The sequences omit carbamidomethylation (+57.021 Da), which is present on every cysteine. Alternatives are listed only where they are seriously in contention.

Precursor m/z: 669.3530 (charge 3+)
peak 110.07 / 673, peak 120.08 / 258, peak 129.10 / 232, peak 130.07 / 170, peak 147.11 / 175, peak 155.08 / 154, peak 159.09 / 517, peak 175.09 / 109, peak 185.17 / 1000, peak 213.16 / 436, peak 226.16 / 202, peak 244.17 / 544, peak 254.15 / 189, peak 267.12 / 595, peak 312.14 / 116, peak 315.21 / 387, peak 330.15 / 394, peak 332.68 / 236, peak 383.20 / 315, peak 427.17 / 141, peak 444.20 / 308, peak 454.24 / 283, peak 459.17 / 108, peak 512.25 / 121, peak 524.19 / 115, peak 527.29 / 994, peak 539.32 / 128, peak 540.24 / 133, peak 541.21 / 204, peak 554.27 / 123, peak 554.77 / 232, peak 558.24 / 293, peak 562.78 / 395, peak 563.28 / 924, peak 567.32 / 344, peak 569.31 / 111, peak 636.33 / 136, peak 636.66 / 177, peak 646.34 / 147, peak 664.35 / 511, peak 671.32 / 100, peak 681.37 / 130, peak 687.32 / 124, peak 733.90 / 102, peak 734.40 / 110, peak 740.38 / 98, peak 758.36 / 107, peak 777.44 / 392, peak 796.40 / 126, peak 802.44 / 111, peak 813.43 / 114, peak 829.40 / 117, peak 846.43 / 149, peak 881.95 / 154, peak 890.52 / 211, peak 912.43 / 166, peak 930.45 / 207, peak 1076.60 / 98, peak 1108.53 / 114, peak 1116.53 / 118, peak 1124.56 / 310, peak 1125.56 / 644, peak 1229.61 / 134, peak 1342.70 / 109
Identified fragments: y5+ (527.29); H immonium (110.07); y2+ (244.17); W immonium (159.09); y6+ (664.35); y7+ (777.44); y3+ (315.21); F immonium (120.08); y6++ (332.68); y1-H2O+ (129.10); y8+ (890.52); b9+ (930.45); y2-H2O+ (226.16); y17+++ iso1 (636.66); y1+ (147.11); b9-H2O+ (912.43); b16++ (881.95); b15++ (846.43); y6-H2O+ (646.34); y17+++ (636.33); b11+ (1229.61); b5+ (540.24); b6+ (687.32); a5+ (512.25); b10+ (1116.53); b8+ (829.40); y14++ (802.44); y13++ iso1 (734.40); b12+ (1342.70); b7+ (758.36); y13++ (733.90); b13++ (740.38); y9+ (1076.60)
Peptide: VSDTHFAATWLLHPDAPK
Est. probability: 99%
PTMs: none | Chemical formula: C93H136N24O26 | Error: +15.6 ppm | Share of listed intensity explained: 48% | Cleavages seen: 14 of 17 | Protein match: ABC transporter ATP-binding protein (oppD, A0A1D2K3E4) | Protein positions: 311-328 | Protein's organism: Brochothrix thermosphacta | Neutral mass: 2005.037 Da | Residues whose order the peaks leave open: S2-T4, P14-D15

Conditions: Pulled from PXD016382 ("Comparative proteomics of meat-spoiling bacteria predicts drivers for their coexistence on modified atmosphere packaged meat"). Sample details: material: bacterial cells; medium: meat simulation medium; time: exponential growth phase. enzyme=trypsin. Acquisition: HCD on Q Exactive HF-X.